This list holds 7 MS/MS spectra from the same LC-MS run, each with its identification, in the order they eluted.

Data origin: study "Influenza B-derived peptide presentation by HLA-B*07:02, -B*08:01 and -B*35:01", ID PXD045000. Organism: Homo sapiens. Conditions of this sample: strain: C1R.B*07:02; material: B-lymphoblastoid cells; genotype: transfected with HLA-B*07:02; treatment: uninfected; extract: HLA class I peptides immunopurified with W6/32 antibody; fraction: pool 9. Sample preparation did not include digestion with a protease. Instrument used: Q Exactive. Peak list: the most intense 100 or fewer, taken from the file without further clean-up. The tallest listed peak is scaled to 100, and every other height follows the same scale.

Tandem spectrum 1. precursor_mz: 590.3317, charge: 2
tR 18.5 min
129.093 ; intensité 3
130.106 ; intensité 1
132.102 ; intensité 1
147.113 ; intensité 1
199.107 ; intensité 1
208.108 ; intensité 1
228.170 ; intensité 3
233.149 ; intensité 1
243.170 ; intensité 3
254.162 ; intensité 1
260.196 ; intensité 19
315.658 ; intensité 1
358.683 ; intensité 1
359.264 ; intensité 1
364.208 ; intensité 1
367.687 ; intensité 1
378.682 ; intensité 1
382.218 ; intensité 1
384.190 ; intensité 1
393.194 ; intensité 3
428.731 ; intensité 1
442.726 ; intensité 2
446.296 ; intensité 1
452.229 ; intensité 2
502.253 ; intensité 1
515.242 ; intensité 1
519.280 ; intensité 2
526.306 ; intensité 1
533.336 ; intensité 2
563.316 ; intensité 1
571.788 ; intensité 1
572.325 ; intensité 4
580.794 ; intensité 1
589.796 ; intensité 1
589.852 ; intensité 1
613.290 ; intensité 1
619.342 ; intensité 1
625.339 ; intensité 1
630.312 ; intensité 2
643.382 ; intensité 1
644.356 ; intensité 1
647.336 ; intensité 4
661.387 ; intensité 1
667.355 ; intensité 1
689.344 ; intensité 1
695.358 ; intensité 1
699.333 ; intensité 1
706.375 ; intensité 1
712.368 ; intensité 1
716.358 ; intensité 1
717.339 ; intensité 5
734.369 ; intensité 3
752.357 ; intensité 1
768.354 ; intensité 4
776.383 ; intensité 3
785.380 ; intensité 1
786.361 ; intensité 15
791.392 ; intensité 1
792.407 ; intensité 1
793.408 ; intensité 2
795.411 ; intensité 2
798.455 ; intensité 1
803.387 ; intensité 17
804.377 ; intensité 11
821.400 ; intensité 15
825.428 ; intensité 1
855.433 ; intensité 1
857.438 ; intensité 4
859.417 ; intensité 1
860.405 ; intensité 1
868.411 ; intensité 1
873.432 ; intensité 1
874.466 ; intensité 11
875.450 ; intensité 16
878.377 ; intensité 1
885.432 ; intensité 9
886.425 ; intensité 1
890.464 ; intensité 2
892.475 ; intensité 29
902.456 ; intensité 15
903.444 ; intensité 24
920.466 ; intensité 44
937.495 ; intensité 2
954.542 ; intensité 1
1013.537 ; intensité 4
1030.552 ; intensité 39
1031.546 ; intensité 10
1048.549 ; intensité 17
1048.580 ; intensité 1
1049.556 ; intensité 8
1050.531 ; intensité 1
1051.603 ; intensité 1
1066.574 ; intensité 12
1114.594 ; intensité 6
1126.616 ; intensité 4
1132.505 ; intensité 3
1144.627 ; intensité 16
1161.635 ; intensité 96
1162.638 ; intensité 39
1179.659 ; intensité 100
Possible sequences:
1. QPRHQSSVKL 99%
Bonds covered: 9 of 9; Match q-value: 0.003; Protein: Coiled-coil domain-containing protein 126 (CCDC126, Q96EE4)
Ion assignments:
- prec, 1179.66
- b(8), 920.47
- b(9)-H2O, 1030.55
- a(8), 892.48
- b(8)-NH3, 903.44
- y(2), 260.20
- b(7)-H2O, 803.39
- b(9), 1048.55
- b(7), 821.40
- b(8)-H2O, 902.46
- b(7)-NH3, 804.38
- b(9)-H2O 13C, 1031.55
- b(9) 13C, 1049.56
- b(6)-NH3, 717.34
- b(5), 647.34
- y(2)-NH3, 243.17
- b(6), 734.37
- b(4), 519.28
- a(7), 793.41
- b(8)-NH3++, 452.23
- b(5)-NH3, 630.31
- y(5), 533.34
- b(4)-NH3, 502.25
- y(7), 798.46
- y(3), 359.26
- y(9)++, 526.31
- y(4), 446.30
- b(6)++, 367.69
- b(6)-H2O++, 358.68
- b(3), 382.22
- b(3)-H2O, 364.21
- b(6)-H2O, 716.36
- y(8), 954.54
- b(5)-NH3++, 315.66
- y(9), 1051.60
- a(6), 706.38
- a(5), 619.34
- b(2)-H2O, 208.11
- y(6), 661.39
- y(6)-NH3, 644.36
- y(1), 132.10
- y(6)-H2O, 643.38

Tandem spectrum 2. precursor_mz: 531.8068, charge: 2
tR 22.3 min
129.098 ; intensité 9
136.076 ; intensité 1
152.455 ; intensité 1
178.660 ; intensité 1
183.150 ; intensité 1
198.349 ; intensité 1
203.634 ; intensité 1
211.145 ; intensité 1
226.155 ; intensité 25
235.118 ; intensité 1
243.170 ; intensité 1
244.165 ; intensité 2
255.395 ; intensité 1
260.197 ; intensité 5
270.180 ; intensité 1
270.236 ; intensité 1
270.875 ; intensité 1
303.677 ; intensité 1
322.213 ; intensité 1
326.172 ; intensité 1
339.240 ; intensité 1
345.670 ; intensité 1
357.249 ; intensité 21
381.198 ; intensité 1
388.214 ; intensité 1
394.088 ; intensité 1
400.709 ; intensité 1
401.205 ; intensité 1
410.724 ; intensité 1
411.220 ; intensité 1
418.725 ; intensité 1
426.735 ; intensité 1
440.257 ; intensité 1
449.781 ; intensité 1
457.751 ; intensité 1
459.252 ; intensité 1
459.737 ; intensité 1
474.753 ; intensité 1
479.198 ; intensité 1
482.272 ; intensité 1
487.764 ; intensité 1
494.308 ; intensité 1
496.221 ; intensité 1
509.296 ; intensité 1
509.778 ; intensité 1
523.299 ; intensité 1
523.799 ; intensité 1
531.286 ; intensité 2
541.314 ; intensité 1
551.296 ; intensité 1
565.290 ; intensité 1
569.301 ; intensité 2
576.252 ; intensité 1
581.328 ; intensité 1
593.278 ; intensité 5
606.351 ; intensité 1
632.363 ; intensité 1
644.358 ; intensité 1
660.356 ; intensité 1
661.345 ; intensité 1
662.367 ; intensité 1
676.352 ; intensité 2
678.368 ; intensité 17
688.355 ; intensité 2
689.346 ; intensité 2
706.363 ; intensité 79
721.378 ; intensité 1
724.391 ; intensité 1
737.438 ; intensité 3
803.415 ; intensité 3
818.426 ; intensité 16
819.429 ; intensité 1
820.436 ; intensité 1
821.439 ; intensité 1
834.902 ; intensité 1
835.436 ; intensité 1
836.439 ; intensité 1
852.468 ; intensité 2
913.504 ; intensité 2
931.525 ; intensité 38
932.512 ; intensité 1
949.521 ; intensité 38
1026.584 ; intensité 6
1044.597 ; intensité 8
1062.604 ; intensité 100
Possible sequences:
1. LPDRSHPKL 99%
Bonds covered: 7 of 8; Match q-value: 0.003; Protein: tRNA (adenine(58)-N(1))-methyltransferase non-catalytic subunit TRM6 (TRMT6, Q9UJA5)
Ion assignments:
- prec, 1062.60
- b(6), 706.36
- y(8), 949.52
- internal PK, 226.16
- y(3), 357.25
- a(6), 678.37
- y(2), 260.20
- internal PDRSH, 593.28
- y(6), 737.44
- b(7), 803.42
- b(6)-H2O, 688.36
- y(7), 852.47
- b(8)-H2O, 913.50
- b(5), 569.30
- internal RSH, 381.20
- b(4), 482.27
- y(3)-H2O, 339.24
- a(2), 183.15
- y(7)-NH3, 835.44
- b(2), 211.15
- b(3), 326.17
- y(7)++, 426.74
- internal HP, 235.12
- b(5)-H2O, 551.30
- y(7)-NH3 13C, 836.44
- y(4), 494.31
- b(8)-NH3++, 457.75
- y(2)-NH3, 243.17

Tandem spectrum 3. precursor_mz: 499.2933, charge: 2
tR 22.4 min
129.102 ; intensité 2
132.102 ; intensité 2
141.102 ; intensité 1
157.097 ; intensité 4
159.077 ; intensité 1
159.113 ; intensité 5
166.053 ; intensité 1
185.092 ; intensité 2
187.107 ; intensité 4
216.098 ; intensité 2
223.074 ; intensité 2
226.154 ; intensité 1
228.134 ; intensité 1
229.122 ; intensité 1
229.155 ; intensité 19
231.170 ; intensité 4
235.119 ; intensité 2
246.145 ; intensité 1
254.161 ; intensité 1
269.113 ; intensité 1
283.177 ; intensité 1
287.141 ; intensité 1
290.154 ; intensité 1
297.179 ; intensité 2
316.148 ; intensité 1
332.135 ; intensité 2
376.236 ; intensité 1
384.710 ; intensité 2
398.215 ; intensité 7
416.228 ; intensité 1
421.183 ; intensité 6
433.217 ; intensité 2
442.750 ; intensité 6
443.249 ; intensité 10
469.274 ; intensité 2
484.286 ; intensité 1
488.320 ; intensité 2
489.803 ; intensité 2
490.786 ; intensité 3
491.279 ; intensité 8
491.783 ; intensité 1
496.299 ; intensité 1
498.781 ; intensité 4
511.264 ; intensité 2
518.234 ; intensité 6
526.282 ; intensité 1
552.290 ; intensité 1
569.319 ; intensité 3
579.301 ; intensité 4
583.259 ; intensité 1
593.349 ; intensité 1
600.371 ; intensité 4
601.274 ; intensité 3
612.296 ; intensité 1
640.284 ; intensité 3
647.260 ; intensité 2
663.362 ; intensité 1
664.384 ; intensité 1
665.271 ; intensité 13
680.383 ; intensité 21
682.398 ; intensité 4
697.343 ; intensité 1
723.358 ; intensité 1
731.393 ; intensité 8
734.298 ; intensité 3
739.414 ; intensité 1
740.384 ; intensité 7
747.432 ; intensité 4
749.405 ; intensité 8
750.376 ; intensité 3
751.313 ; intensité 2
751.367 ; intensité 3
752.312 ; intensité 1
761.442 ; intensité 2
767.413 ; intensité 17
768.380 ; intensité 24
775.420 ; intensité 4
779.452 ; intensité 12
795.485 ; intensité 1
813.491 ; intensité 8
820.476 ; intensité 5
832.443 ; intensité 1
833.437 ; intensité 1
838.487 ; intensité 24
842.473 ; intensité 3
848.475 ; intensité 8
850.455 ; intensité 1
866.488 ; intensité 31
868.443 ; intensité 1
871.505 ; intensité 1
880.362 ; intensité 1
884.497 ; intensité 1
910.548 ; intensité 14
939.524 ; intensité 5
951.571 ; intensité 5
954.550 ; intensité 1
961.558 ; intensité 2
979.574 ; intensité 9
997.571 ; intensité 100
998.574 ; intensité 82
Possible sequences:
1. SPGRPGKSVL 99%
Bonds covered: 7 of 9; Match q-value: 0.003; Protein: Mitogen-activated protein kinase kinase kinase kinase 1 (MAP4K1, Q92918)
Ion assignments:
- b(9), 866.49
- a(9), 838.49
- b(7), 680.38
- b(8), 767.41
- y(9), 910.55
- b(8)-H2O, 749.41
- b(9)-H2O, 848.48
- y(8), 813.49
- b(4), 398.22
- y(6), 600.37
- a(2), 157.10
- y(2), 231.17
- b(2), 185.09
- internal PGKSV, 469.27
- y(1), 132.10
- internal PGRPGK, 593.35
- b(6), 552.29
- internal PGK, 283.18
- y(8)-H2O, 795.49
- b(7)-NH3, 663.36

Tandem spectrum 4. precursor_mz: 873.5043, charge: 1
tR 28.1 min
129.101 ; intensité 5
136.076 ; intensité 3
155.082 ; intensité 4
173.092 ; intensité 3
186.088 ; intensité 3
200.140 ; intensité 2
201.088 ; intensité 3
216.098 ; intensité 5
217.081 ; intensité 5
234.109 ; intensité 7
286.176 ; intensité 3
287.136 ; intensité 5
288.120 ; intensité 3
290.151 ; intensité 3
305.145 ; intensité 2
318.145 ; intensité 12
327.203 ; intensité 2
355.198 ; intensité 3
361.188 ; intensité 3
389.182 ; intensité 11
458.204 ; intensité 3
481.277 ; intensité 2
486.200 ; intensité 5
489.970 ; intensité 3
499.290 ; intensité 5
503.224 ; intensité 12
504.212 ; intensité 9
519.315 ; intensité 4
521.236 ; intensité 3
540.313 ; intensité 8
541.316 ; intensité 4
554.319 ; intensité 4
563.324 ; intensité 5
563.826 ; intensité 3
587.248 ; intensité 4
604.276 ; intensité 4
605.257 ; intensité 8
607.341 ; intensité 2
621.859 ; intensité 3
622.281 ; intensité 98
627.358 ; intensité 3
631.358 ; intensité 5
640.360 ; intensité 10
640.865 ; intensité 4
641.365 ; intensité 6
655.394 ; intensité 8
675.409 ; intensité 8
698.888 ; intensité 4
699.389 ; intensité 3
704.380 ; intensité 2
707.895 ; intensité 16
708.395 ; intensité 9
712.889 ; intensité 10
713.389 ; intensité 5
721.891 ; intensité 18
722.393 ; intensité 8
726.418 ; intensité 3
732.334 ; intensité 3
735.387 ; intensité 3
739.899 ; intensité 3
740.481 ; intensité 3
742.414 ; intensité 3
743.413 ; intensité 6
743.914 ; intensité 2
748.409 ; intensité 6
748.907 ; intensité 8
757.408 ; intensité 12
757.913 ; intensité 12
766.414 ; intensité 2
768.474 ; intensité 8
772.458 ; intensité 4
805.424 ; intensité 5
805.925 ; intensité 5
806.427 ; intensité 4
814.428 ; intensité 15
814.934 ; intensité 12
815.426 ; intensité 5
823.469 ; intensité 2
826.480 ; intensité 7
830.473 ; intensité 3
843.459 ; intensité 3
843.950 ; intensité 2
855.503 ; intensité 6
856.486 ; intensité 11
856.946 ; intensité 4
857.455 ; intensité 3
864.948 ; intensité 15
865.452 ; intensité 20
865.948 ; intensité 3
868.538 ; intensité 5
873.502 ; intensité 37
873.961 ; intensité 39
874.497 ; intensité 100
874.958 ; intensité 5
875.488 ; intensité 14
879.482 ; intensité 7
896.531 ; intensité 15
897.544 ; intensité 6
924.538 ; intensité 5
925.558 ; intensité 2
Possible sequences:
1. TPGVGKTTL 90%
Bonds covered: 5 of 8; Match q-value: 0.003; Protein: Adenylate kinase isoenzyme 6 (AK6, Q9Y3D8)
Ion assignments:
- prec, 873.50
- prec-NH3, 856.49
- b(6), 540.31
- y(7), 675.41
- prec-H2O, 855.50
- b(6) 13C, 541.32
- y(5), 519.32
- y(8), 772.46
- b(4), 355.20
- b(8), 742.41
- a(4), 327.20

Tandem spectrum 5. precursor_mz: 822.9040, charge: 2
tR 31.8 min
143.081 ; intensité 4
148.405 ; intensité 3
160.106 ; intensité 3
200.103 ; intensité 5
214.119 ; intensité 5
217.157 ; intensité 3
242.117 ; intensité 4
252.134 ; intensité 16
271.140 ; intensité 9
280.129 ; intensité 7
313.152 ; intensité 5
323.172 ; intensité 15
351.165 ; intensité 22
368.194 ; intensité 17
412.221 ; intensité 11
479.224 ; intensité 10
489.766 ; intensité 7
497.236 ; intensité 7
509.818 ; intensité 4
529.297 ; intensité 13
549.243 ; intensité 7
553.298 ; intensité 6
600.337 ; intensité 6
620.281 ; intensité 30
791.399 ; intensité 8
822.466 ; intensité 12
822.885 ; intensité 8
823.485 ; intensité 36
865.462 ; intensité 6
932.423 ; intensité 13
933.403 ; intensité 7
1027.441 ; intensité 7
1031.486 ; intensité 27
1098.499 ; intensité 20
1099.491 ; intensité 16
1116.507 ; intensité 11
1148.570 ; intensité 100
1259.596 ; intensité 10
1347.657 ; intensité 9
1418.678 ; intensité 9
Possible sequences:
1. EPAAQPGEGHAAPTNVV 90%
Bonds covered: 6 of 16; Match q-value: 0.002; Protein: Hepatocyte growth factor-regulated tyrosine kinase substrate (HGS, O14964)
Ion assignments:
- y(12), 1148.57
- b(4)-H2O, 351.17
- b(12)-H2O, 1098.50
- internal PAAQ, 368.19
- y(5), 529.30
- b(12), 1116.51
- internal PTNV, 412.22
- b(5)-H2O, 479.22
- y(13)-NH3, 1259.60
- y(14), 1347.66
- internal AAQ, 271.14
- y(8)-NH3, 791.40
- b(3)-H2O, 280.13
- b(5), 497.24
- internal PGEGHA, 549.24
- y(6), 600.34
- y(9), 865.46
- internal AQ, 200.10
- internal NV, 214.12
- internal PTN, 313.15
- internal AA, 143.08
- y(2), 217.16

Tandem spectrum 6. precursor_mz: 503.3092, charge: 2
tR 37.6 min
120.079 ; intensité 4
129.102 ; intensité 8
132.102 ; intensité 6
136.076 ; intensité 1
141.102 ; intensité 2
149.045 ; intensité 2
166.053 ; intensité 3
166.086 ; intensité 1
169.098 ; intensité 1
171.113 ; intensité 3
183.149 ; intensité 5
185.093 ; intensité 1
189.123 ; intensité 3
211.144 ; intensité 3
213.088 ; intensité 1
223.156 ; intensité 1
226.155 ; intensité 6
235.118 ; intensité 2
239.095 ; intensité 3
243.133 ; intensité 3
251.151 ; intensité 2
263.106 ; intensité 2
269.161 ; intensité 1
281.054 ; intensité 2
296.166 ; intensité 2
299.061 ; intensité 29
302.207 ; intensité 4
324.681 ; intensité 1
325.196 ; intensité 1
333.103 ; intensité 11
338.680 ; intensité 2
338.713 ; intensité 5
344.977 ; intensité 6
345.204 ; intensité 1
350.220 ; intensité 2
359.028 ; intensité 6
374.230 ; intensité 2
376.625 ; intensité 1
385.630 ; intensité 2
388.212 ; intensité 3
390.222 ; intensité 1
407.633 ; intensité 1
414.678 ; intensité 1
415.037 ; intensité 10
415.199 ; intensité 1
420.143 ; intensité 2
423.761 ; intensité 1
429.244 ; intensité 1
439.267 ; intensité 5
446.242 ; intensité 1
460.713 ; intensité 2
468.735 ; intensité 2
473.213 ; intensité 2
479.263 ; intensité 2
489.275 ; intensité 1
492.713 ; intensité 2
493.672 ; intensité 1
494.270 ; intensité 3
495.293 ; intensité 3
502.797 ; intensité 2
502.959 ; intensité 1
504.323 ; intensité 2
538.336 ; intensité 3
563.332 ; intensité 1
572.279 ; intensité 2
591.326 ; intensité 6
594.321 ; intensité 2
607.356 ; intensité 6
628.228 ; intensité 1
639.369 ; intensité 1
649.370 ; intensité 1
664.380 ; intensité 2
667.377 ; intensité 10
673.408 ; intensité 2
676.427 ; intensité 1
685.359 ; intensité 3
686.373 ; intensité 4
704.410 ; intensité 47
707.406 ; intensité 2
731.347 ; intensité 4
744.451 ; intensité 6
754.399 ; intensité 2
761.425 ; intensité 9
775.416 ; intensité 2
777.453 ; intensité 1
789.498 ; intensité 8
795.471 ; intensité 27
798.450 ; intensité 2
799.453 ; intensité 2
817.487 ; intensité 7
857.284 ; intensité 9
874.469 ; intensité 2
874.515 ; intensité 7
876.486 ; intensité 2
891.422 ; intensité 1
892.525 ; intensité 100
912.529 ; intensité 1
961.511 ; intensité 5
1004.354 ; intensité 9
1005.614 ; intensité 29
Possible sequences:
1. LPKEVHIGL 99%
Bonds covered: 8 of 8; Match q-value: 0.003; Protein: DBF4-type zinc finger-containing protein 2 (ZDBF2, Q9HCK1)
Ion assignments:
- y(8), 892.53
- b(6), 704.41
- prec, 1005.61
- y(7), 795.47
- y(6), 667.38
- a(7), 789.50
- b(7), 817.49
- b(8), 874.52
- internal PKEVH, 591.33
- internal PK, 226.16
- y(1), 132.10
- y(4), 439.27
- a(2), 183.15
- y(3), 302.21
- y(5), 538.34
- internal KEVH, 494.27
- y(2), 189.12
- b(2), 211.14
- y(2)-H2O, 171.11
- internal HI, 251.15
- internal EVHI, 479.26
- internal VHI, 350.22
- b(8)-NH3++, 429.24
- y(6)-H2O, 649.37
- internal HI-CO, 223.16
- y(7)-H2O, 777.45

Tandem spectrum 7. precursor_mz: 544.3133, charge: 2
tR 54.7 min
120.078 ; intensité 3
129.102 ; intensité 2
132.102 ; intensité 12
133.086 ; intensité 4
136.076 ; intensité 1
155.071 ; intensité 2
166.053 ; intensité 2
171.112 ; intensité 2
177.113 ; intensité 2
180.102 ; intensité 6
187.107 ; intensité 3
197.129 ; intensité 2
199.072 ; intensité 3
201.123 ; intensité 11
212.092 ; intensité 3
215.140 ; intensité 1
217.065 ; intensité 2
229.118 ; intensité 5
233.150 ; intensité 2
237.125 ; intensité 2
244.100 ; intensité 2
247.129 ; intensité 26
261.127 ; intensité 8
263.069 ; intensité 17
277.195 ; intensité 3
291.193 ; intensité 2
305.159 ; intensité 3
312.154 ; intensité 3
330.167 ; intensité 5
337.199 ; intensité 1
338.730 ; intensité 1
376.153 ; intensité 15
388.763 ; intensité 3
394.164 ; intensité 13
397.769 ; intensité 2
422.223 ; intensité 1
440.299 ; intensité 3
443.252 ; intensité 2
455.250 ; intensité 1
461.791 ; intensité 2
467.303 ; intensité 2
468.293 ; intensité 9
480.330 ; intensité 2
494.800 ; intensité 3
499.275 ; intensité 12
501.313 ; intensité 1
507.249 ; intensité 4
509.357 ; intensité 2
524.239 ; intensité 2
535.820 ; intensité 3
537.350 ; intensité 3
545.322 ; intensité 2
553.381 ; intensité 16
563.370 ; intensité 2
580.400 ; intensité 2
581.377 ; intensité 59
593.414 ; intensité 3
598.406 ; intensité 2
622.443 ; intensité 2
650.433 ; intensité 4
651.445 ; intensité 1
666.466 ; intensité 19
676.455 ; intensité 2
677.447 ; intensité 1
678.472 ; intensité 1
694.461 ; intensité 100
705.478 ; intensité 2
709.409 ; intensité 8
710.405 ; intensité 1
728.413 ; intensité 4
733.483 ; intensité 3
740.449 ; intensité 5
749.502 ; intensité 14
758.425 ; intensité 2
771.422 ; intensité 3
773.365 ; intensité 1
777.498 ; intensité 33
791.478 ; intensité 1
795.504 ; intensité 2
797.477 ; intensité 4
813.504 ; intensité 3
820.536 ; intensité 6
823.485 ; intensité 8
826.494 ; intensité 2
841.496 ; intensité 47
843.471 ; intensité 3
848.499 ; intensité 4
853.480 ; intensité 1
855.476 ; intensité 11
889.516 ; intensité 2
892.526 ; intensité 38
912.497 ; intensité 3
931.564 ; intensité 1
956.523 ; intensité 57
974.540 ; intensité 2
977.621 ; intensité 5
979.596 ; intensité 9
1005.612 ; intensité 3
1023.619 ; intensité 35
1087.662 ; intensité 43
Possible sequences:
1. TPRLILM(+15.99)DL 99%
Bonds covered: 6 of 8; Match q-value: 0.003; Protein: Protein misato homolog 1 (MSTO1, Q9BUK6)
Ion assignments:
- b(6), 694.46
- b(5), 581.38
- b(8), 956.52
- b(7), 841.50
- b(8)-CH4SO, 892.53
- b(7)-CH4SO, 777.50
- y(2), 247.13
- a(6), 666.47
- internal M(+15.99)D, 263.07
- a(5), 553.38
- y(3)-H2O, 376.15
- y(3), 394.16
- y(1), 132.10
- b(4), 468.29
- internal LM(+15.99), 261.13
- b(7)-H2O, 823.49
- internal PRLILM(+15.99), 740.45
- y(2)-H2O, 229.12
- y(3)-CH4SO, 330.17
- y(4), 507.25
- internal PRLIL, 593.41
- a(7), 813.50
- a(4), 440.30
- y(4)-CH4SO, 443.25
- a(2), 171.11
- internal PRLI, 480.33
- b(5)++, 291.19
- y(7), 889.52
- b(5)-H2O, 563.37
- b(6)-H2O, 676.46
- b(3)-H2O, 337.20
- b(6)-H2O++, 338.73